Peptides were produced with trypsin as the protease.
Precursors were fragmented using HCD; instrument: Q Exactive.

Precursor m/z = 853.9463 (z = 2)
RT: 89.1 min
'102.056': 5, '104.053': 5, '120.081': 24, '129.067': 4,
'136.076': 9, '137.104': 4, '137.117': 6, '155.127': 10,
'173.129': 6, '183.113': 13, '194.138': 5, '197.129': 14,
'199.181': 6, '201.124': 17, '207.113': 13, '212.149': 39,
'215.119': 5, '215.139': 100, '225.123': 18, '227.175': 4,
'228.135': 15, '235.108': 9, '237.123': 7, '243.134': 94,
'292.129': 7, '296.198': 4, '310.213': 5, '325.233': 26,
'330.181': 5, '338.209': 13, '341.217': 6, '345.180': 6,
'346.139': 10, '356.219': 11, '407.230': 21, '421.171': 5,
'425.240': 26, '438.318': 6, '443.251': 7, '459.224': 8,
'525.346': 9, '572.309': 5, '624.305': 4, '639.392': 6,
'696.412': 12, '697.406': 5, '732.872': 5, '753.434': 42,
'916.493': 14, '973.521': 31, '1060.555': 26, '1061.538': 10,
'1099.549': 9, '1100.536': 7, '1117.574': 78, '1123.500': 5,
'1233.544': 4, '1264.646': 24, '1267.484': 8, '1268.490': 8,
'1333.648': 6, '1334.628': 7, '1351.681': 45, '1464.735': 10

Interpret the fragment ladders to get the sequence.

The uncharged mass of the precursor at m/z 853.9463 (2+) is 1705.878 Da.

Beginning at water plus a proton (19.018), read the y ions from the C-terminus:
y1 155.127: +136.109 = K(+8.01)
y2 212.149: +57.022 = G
y3 325.233: +113.084 = L/I
y4 438.318: +113.085 = L/I
y5 525.346: +87.028 = S
y6 639.392: +114.046 = N
y7 696.412: +57.020 = G
y8 753.434: +57.022 = G
y9 916.493: +163.059 = Y
y10 973.521: +57.028 = G
y11 1060.555: +87.034 = S
y12 1117.574: +57.019 = G
y13 1264.646: +147.072 = F
y14 1351.681: +87.035 = S
Delta mass, final y ion to intact peptide (MH+): 355.20 = an unassigned stretch

b fragments, read from the N-terminus, starting with one proton (1.007):
b2 243.134: +242.127 = a gap that fits E + L/I, or K + N (order open)
b3 356.219: +113.085 = L/I
b4 443.251: +87.032 = S

Result: [242.127 Da]LSFGSGYGGNSLLGK[Label:13C(6)15N(2)], incomplete where a mass is shown. Read L as L or I.

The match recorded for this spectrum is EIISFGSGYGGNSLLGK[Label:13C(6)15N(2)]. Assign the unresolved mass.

242.127: EI, 242.127 by calculation
The whole peptide comes to 1705.877 Da, against 1705.878 measured.

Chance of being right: 0.99
Fragment matches: 155.127 (y1), 212.149 (y2), 325.233 (y3), 438.318 (y4), 525.346 (y5), 639.392 (y6), 696.412 (y7), 753.434 (y8), 916.493 (y9), 973.521 (y10), 1060.555 (y11), 1117.574 (y12), 1264.646 (y13), 1351.681 (y14), 243.134 (b2), 356.219 (b3), 443.251 (b4), 137.117 (y1-H2O), 194.138 (y2-H2O), 225.123 (b2-H2O), 338.209 (b3-H2O), 425.240 (b4-H2O), 572.309 (b5-H2O), 102.056 (a1), 215.139 (a2), 173.129 (int IS-CO), 183.113 (int IS-H2O), 199.181 (int II-CO), 201.124 (int IS), 207.113 (int SF-CO), 227.175 (int II), 235.108 (int SF), 292.129 (int SFG), 120.081 (imm F), 136.076 (imm Y)